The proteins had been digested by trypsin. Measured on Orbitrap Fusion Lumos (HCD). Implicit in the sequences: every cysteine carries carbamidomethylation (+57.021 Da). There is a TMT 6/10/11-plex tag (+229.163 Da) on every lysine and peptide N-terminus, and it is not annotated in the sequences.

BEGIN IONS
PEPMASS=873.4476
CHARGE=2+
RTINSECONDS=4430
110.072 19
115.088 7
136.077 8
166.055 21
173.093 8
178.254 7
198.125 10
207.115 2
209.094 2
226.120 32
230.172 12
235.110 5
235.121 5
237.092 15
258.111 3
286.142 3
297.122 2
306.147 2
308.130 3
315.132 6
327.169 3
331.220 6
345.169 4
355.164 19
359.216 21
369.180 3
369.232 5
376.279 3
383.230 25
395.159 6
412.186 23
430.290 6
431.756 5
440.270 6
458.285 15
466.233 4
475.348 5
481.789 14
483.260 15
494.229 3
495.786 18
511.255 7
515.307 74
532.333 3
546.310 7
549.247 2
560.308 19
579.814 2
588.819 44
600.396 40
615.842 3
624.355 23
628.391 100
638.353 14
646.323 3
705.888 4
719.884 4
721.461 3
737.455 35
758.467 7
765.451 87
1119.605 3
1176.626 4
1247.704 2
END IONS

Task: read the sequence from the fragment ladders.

Converting the precursor at m/z 873.4476 (2+) to neutral mass gives 1744.881 Da.

y ions read from the C-terminal end; the starting point is water plus a proton (19.018):
y1 166.055: +147.037 = M(+15.99)
y2 237.092: +71.037 = A
y3 308.130: +71.038 = A
From the final y ion to the full peptide (MH+): 1437.76 = a gap that this step does not resolve

The b series goes from the N-terminus, and its starting value is a proton (1.007):
b1 359.216: +358.209 = E with the terminal +229.16
b2 458.285: +99.069 = V
b3 515.307: +57.022 = G
b4 628.391: +113.084 = L/I
b5 765.451: +137.060 = H
b(n) 1119.605: +354.154 = a gap that this step does not resolve
b(n) 1176.626: +57.021 = G

Joining the ladders at b 1176.626 and y 308.130: 262.14 = possibly V + Y

Sequence with mass gaps: EVGLH[354.154]G[262.14]AAM(ox). L is written for L/I.

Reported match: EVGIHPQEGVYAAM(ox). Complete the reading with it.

PQE accounts for the 354.154 gap (calc. 354.154).
VY accounts for the 262.14 gap (calc. 262.132).
The whole peptide comes to 1744.866 Da, against 1744.881 measured.

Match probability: 99%
Marked peaks:
b4	628.39
b5	765.45
b3	515.31
b9++	588.82
a4	600.40
a5	737.46
PQ internal	226.12
PQEG internal	412.19
y1	166.06
b1	359.22
H immonium	110.07
PQE internal	355.16
b8++	560.31
b7++	495.79
y2	237.09
b2	458.29
b10++	638.35
cleaved tag	230.17
PQ-CO internal	198.13
y2-CH4SO	173.09
Y immonium	136.08
PQEGV internal	511.26
a1	331.22
b2-H2O	440.27
a2	430.29
QEG internal	315.13
YA internal	235.11
HP internal	235.12
b11++	719.88
b9	1176.63
QE internal	258.11
EGV internal	286.14
b8	1119.61
y3	308.13
YA-CO internal	207.12
QEG-H2O internal	297.12
YAA internal	306.15
b9-H2O++	579.81